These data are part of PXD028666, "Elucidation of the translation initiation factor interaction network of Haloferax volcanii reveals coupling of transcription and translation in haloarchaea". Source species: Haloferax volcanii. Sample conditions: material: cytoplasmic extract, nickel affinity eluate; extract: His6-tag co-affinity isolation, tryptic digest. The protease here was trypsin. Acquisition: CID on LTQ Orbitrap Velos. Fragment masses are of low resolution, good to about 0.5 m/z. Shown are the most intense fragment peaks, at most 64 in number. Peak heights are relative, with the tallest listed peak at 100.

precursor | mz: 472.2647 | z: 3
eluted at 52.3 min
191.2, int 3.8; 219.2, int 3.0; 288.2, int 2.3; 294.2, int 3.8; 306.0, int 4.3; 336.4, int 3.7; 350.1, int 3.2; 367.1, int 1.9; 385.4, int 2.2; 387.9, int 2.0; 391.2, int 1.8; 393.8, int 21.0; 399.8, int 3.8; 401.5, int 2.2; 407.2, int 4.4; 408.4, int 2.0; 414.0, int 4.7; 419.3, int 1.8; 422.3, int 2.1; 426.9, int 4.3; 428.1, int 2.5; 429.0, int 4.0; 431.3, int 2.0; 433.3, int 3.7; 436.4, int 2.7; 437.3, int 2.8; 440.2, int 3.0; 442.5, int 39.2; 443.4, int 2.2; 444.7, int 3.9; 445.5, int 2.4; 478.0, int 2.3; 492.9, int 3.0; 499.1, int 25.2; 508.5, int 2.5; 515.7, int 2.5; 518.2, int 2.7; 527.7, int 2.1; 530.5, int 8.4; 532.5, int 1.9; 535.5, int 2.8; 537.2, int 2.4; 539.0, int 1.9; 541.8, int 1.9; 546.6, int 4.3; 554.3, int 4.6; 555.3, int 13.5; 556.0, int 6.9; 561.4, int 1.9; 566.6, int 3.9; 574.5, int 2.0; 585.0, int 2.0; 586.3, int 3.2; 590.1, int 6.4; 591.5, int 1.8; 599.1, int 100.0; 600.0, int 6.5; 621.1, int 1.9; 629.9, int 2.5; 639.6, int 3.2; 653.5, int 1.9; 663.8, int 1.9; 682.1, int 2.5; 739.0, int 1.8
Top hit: AFSLIGSEHGIKR
Match confidence: 99%
Precursor error: -0.4 ppm
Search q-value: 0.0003
Taxon: Haloferax volcanii
Neutral mass: 1413.772 Da
Annotation: 219.2 [b2] | 393.8 [y11-H2O+++] | 442.5 [y8++] | 499.1 [y9++] | 555.3 [y10++] | 599.1 [y11++]